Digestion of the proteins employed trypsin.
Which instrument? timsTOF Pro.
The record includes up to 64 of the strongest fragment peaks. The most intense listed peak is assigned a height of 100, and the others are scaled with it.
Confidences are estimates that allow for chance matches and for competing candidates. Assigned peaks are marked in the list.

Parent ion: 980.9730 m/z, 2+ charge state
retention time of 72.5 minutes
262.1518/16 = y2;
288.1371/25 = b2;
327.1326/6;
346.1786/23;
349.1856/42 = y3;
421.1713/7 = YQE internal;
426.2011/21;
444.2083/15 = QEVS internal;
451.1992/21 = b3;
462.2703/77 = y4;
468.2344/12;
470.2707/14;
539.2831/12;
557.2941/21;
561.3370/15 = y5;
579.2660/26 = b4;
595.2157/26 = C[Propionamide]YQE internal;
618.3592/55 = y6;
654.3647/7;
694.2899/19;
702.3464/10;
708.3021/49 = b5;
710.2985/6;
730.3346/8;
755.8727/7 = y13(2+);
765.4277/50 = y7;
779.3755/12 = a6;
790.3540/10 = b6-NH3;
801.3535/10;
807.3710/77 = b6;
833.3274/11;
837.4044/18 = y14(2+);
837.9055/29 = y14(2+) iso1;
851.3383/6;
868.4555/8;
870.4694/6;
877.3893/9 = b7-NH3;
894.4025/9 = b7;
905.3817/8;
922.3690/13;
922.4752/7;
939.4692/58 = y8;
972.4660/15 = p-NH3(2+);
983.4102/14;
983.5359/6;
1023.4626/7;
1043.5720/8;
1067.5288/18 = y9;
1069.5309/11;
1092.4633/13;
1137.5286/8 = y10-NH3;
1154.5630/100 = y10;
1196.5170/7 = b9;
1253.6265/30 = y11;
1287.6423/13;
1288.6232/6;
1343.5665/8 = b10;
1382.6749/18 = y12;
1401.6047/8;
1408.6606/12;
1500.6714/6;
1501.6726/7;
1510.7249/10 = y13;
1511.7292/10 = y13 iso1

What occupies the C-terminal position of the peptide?
R = arginine.

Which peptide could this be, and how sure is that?
IC[Propionamide]YQEVSQC[Propionamide]FGVLSSR [high, 99%]

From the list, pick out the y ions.
y2, y3, y4, y5, y6, y7, y8, y9, y10, y11, y12, y13 and y14.

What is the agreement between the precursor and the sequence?
Compared with the calculated m/z (980.9664), the error amounts to +6.7 ppm.